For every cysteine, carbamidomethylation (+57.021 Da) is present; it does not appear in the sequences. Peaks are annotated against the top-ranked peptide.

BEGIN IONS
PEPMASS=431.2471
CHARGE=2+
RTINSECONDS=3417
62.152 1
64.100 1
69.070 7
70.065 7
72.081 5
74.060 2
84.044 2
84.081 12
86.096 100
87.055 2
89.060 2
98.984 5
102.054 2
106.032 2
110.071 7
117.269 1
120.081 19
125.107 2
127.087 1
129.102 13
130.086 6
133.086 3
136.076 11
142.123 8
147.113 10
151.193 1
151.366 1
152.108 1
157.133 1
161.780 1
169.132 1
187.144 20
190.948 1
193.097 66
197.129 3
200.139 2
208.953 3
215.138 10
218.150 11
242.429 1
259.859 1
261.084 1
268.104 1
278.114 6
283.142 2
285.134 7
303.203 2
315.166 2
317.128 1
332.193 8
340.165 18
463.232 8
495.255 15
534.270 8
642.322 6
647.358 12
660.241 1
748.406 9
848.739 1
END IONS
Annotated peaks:
147.113  y1 +K
303.203  y3 +GV
463.232  y4 +C
534.270  y5 +A
647.358  y6 +L
748.406  y7 +T
215.138  b2 +IT
129.102  y1-H2O
130.086  y1-NH3
197.129  b2-H2O
187.144  a2
317.128  internal CGV
72.081  immonium V
74.060  immonium T
84.081  immonium K-NH3
86.096  immonium L/I
Possible sequences:
1. ITLACGVK, probability 99%
Modified residues: only the fixed ones | Molecular formula: C37H68N10O11S | Mass error: +0.8 ppm | Intensity explained: 48% | Protein: Alanine--tRNA ligase (alaS, P56452) | Protein's organism: Helicobacter pylori | Order taken from the database: G6-V7

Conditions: Sample conditions: organism: Helicobacter pylori. The proteins were cleaved with trypsin.